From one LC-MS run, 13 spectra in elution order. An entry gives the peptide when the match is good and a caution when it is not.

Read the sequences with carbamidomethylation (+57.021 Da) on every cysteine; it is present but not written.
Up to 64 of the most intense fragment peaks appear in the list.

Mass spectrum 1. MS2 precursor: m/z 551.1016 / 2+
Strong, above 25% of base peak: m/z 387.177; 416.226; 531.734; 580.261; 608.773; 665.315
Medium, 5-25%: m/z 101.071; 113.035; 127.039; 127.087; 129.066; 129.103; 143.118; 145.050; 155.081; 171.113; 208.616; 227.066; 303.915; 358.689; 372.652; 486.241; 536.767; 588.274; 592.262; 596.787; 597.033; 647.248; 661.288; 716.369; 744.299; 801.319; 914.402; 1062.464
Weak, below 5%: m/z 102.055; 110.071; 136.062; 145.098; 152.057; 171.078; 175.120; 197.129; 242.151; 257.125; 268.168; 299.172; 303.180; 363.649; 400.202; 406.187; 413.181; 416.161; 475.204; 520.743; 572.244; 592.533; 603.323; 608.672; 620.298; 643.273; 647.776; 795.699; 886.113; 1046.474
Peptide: none found

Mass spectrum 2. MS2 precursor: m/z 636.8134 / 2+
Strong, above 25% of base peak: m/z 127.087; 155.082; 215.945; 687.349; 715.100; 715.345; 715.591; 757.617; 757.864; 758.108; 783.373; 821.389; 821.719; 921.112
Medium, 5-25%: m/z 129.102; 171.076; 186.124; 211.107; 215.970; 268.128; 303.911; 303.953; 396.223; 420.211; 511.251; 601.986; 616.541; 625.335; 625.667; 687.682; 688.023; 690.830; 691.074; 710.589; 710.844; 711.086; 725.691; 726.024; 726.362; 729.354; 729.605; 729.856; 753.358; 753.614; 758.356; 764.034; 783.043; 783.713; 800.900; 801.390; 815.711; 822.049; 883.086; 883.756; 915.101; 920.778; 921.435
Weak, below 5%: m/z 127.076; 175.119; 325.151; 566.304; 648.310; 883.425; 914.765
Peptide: unidentified

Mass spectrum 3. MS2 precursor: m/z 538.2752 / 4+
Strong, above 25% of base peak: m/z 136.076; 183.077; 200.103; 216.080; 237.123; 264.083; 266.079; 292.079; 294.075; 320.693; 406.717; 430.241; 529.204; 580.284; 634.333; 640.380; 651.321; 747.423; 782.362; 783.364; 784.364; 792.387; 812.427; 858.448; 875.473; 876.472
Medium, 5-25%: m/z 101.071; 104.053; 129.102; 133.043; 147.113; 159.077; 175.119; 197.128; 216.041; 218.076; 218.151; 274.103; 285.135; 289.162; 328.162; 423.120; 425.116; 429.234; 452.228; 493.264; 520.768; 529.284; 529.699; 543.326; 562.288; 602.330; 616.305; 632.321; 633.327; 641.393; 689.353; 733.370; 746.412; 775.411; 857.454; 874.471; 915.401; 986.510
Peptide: TGYETSKKDPSQTSPLGTPR (90%)
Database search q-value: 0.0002
Fragment ions: 101.071 is imm. Q | 136.076 is imm. Y | 159.077 is b2 | 175.119 is y1 | 320.693 is y6(2+) | 430.241 is y4 | 543.326 is y5 | 562.288 is y11-17(2+) | 640.380 is y6

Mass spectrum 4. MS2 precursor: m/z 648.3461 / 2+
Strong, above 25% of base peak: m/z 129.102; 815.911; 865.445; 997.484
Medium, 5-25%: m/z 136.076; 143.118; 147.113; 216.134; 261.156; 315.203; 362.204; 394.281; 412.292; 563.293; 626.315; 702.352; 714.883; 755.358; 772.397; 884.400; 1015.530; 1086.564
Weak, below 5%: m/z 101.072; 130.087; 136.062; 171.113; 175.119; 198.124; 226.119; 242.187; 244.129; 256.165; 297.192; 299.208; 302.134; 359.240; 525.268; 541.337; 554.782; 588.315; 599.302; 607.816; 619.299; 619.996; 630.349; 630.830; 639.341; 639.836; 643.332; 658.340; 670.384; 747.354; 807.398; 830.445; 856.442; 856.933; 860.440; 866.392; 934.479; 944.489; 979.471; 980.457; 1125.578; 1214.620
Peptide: GLKLEETYTNK (99%)
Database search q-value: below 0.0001
Fragment ions: 129.102 is y1-18 | 130.087 is y1-17 | 136.076 is imm. Y | 143.118 is a2 | 147.113 is y1 | 171.113 is b2 | 244.129 is y2-17 | 261.156 is y2 | 299.208 is b3 | 362.204 is y3 | 394.281 is b4-18 | 412.292 is b4 | 525.268 is y4 | 541.337 is b5 | 554.782 is y9-17(2+) | 563.293 is y9(2+) | 626.315 is y5 | 639.341 is parent-18(2+) | 639.836 is parent-17(2+) | 670.384 is b6 | 755.358 is y6 | 866.392 is y7-18 | 884.400 is y7 | 979.471 is y8-18 | 980.457 is y8-17 | 997.484 is y8 | 1125.578 is y9
Apparently also in the isolation window: SKVSDLTQAANKNNDALR (3+), giving 175.119 is y1 | 216.134 is b2 | 315.203 is b3 | 359.240 is y3 | 630.349 is b6 | 702.352 is y6 | 830.445 is y7 | 944.489 is y8 | 1015.530 is y9 | 1086.564 is y10 | 1214.620 is y11

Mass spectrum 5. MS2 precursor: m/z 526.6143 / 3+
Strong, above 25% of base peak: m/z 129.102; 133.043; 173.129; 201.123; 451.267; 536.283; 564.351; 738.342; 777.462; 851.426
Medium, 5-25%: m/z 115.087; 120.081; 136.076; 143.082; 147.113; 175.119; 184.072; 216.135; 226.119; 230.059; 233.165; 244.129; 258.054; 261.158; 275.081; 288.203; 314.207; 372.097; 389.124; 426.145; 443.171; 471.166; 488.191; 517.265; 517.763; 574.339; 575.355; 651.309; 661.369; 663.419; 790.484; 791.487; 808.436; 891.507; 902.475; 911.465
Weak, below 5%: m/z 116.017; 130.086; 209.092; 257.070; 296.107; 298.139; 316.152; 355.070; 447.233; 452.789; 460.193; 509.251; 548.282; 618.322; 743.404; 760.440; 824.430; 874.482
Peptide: no confident match
Seems to contain ions of: CNNVLYIR (2+), giving 175.119 is y1 | 275.081 is b2 | 288.203 is y2 | 389.124 is b3 | 451.267 is y3 | 488.191 is b4 | 564.351 is y4 | 663.419 is y5 | 777.462 is y6 | 891.507 is y7

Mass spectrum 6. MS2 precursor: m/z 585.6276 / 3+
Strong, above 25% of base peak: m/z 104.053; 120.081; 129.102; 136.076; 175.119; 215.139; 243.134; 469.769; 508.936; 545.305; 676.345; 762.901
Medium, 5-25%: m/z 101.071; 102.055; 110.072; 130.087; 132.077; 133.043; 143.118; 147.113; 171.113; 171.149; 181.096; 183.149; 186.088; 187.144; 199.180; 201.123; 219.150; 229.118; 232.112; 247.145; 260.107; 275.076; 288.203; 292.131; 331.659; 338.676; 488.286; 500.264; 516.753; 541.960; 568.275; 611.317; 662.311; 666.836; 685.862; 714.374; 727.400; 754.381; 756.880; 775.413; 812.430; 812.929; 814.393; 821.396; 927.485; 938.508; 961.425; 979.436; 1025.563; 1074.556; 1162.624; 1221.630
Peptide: IEYQFFEDKHSAIK (90%)
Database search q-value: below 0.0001
Fragment ions: 101.071 is imm. Q | 102.055 is imm. E | 110.072 is imm. H | 120.081 is imm. F | 129.102 is y1-18 | 130.087 is y1-17 | 136.076 is imm. Y | 147.113 is y1 | 201.123 is y4-17(2+) | 215.139 is a2 | 243.134 is b2 | 611.317 is y10(2+) | 666.836 is y11-17(2+) | 756.880 is y12(2+) | 821.396 is y13(2+) | 927.485 is y8 | 1074.556 is y9 | 1221.630 is y10

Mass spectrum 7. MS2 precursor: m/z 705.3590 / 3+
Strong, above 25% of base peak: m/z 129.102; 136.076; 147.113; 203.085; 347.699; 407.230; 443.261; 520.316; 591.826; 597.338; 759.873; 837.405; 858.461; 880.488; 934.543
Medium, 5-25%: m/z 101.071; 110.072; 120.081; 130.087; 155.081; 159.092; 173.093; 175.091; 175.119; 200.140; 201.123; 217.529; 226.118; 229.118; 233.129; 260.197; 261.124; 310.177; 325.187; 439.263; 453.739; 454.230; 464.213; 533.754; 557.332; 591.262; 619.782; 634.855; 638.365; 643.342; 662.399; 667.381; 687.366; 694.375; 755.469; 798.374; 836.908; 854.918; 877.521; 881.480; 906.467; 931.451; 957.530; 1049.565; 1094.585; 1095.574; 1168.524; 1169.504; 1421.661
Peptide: not identified
Seems to contain ions of: KKGEPGPPDCDGPLFLPYK (3+), giving 147.113 is y1 | 310.177 is y2 | 407.230 is y3 | 443.261 is b4 | 520.316 is y4 | 597.338 is b6 | 667.381 is y5 | 877.521 is y7 | 906.467 is b9 | 934.543 is y8 | 1049.565 is y9

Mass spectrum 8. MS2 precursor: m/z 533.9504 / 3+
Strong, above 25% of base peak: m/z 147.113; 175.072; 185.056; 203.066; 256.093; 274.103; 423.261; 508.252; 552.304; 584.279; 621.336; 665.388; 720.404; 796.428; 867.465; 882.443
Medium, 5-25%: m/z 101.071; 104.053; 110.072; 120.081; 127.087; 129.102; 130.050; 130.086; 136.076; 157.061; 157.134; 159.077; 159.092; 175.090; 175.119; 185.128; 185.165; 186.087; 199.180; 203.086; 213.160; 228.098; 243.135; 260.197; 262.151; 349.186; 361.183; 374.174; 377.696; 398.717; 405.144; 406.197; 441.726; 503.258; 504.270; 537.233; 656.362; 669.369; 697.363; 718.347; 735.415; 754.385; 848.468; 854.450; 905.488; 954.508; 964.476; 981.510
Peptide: GGVQNQSGSVVPTEIK (30%); else none of these (70%)
Fragment ions: 101.071 is imm. Q | 129.102 is y1-18 | 130.086 is y1-17 | 147.113 is y1 | 260.197 is y2 | 584.279 is b6 | 669.369 is y6-17

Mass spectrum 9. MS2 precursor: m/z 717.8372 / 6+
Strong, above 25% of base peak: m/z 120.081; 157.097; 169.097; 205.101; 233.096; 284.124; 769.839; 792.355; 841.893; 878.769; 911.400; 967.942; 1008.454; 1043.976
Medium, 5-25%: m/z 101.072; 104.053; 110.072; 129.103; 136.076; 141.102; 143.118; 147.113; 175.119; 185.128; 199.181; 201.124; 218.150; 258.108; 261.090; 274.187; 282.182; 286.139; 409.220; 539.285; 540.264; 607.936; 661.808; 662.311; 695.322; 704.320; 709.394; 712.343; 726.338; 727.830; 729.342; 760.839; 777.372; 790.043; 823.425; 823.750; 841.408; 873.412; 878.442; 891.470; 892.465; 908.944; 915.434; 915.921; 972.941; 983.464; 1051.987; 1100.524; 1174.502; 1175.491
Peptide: KAHCLSEVEHDTMPADLPAIAADFVEDQEVCKNYAEAK (90%)
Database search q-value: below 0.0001
Fragment ions: 101.072 is imm. Q | 104.053 is imm. M | 110.072 is imm. H | 120.081 is imm. F | 129.103 is y1-18 | 136.076 is imm. Y | 141.102 is PA-28 internal | 147.113 is y1 | 169.097 is PA internal | 185.128 is AI internal | 201.124 is y2-17 | 205.101 is TM-28 internal | 218.150 is y2 | 233.096 is TM internal | 258.108 is QE internal | 282.182 is LPA internal | 284.124 is PAD internal | 539.285 is PAIAAD internal | 607.936 is b16(3+) | 661.808 is y11-17(2+) | 662.311 is y11-17(2+)+i | 695.322 is b12-18(2+) | 704.320 is b12(2+) | 727.830 is y12(2+) | 760.839 is b13-18(2+) | 769.839 is b13(2+) | 790.043 is y21(3+) | 792.355 is y13(2+) | 823.425 is y7 | 841.893 is y14(2+) | 911.400 is b16(2+) | 967.942 is b17(2+) | 972.941 is y16(2+) | 983.464 is y8 | 1008.454 is y17(2+) | 1043.976 is y18(2+) | 1051.987 is b19(2+) | 1100.524 is y19(2+)
Apparently also in the isolation window: MEDGEFWMSFR (2+), giving 175.119 is y1 | 261.090 is b2 | 409.220 is y3 | 540.264 is y4 | 726.338 is y5 | 873.412 is y6 | 1174.502 is y9

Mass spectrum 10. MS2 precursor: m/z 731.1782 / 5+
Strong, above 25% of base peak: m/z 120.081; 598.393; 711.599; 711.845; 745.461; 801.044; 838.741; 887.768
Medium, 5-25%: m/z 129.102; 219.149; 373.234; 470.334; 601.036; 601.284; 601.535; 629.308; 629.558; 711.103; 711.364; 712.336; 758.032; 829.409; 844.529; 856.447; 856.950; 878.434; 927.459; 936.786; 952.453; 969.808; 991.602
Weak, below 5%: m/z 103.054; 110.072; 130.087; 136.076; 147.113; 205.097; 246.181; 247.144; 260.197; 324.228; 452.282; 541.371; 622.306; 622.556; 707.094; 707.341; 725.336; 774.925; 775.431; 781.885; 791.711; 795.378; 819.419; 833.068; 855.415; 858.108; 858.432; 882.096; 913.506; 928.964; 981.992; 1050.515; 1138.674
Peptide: YRPSFVSDKRPQTVEGDHGDEIFFVFGAPLLK (90%)
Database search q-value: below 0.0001
Fragment ions: 110.072 is imm. H | 120.081 is imm. F | 129.102 is y1-18 | 130.087 is y1-17 | 136.076 is imm. Y | 147.113 is y1 | 205.097 is FG internal | 219.149 is FV-28 internal | 247.144 is FV internal | 260.197 is y2 | 324.228 is PLL internal | 373.234 is y7(2+) | 470.334 is y4 | 541.371 is y5 | 598.393 is y6 | 745.461 is y7 | 758.032 is b20(3+) | 801.044 is b21(3+) | 819.419 is b7-18 | 838.741 is b22(3+) | 844.529 is y8 | 858.108 is y23(3+) | 887.768 is b23(3+) | 936.786 is b24(3+) | 952.453 is b8 | 969.808 is b25(3+) | 981.992 is b17(2+) | 991.602 is y9 | 1050.515 is b18(2+) | 1138.674 is y10

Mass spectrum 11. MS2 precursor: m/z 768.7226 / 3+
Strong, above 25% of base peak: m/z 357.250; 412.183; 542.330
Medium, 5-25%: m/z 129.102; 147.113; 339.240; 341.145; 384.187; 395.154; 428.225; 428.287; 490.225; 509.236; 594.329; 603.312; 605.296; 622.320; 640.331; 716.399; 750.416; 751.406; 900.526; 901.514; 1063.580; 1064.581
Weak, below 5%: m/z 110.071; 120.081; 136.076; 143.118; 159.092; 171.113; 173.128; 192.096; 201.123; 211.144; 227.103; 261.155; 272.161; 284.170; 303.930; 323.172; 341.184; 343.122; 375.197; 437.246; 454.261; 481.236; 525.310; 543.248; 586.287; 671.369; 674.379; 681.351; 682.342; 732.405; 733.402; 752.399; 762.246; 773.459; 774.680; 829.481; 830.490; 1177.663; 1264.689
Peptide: SIEDRIQEEASCLVEELRK (90%)
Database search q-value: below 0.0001
Fragment ions: 129.102 is y1-18 | 147.113 is y1 | 173.128 is a2 | 201.123 is b2 | 586.287 is b10(2+) | 674.379 is y5 | 773.459 is y6

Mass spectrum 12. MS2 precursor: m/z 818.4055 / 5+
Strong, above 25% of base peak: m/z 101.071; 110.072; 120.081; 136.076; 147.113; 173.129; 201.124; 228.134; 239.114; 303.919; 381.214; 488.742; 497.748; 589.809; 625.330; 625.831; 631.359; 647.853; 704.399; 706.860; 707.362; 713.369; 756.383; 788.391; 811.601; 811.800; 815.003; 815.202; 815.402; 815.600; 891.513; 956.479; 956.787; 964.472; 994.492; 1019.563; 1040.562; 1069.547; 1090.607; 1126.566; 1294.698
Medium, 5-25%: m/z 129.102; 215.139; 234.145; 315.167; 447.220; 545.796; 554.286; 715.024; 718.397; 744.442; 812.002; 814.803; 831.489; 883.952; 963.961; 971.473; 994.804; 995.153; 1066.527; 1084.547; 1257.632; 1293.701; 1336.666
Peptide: HTWAFLHTLAAYYPDRPTPEQQQDMAQFIHIFSK (99%)
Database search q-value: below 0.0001
Fragment ions: 101.071 is imm. Q | 110.072 is imm. H | 120.081 is imm. F | 129.102 is y1-18 | 136.076 is imm. Y | 147.113 is y1 | 215.139 is TL internal | 234.145 is y2 | 239.114 is b2 | 381.214 is y3 | 447.220 is b7(2+) | 488.742 is b8-18(2+) | 497.748 is b8(2+) | 554.286 is b9(2+) | 589.809 is b10(2+) | 625.330 is b11(2+) | 625.831 is b11(2+)+i | 631.359 is y5 | 706.860 is b12(2+) | 707.362 is b12(2+)+i | 744.442 is y6 | 756.383 is b6 | 788.391 is b13(2+) | 814.803 is parent-18(5+) | 815.003 is parent-17(5+) | 815.202 is parent-17(5+)+i | 815.402 is parent-17(5+)+2i | 815.600 is parent-17(5+)+3i | 891.513 is y7 | 963.961 is b16-17(2+) | 994.492 is b8 | 1019.563 is y8 | 1090.607 is y9 | 1336.666 is y11

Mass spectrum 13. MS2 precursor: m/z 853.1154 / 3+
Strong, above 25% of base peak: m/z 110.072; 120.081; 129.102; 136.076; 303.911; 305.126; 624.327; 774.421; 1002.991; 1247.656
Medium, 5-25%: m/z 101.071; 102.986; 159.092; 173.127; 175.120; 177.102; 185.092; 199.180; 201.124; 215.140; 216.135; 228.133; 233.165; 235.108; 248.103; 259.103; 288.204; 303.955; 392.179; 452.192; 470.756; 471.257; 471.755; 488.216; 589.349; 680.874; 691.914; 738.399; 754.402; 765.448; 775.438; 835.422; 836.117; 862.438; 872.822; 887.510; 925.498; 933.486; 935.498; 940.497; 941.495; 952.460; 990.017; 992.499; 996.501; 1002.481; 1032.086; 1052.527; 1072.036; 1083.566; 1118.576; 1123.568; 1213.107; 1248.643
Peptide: unassigned

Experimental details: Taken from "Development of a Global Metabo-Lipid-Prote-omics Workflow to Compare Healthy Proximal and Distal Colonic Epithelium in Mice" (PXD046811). Species of origin: Mus musculus. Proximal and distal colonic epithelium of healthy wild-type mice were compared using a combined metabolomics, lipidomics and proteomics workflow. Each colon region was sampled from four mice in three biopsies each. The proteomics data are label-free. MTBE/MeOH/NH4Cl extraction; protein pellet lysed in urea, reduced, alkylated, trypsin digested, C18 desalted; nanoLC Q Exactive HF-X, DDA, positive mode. Proteins were digested with trypsin. Instrument and fragmentation method: Q Exactive HF-X, HCD.